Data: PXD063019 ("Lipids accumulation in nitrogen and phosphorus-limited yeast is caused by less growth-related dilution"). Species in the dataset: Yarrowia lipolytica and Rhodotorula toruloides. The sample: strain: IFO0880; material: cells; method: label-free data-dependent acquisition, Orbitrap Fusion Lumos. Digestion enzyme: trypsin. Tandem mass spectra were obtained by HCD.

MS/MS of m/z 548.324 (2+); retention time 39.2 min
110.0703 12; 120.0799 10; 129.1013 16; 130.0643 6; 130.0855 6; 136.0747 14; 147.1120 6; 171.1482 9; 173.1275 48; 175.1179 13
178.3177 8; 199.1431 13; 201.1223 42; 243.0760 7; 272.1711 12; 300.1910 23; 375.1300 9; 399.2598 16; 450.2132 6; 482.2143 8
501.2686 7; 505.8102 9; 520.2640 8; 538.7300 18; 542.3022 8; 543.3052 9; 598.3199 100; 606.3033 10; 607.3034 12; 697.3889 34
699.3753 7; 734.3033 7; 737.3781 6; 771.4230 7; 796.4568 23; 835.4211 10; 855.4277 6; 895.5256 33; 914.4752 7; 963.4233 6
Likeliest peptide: TVVVVPPEQK [firm]
Share of listed intensity explained: 61%
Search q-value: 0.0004
Order not fixed by the main ion series: T1-V2, P7-Q9
Fragment ions: 598.3199 = y5; 173.1275 = a2; 201.1223 = b2; 697.3889 = y6; 895.5256 = y8; 300.1910 = b3; 796.4568 = y7; 399.2598 = b4; 129.1013 = y1-H2O; 199.1431 = int. VV; 171.1482 = int. VV-CO; 501.2686 = y4; 147.1120 = y1; 130.0855 = y1-NH3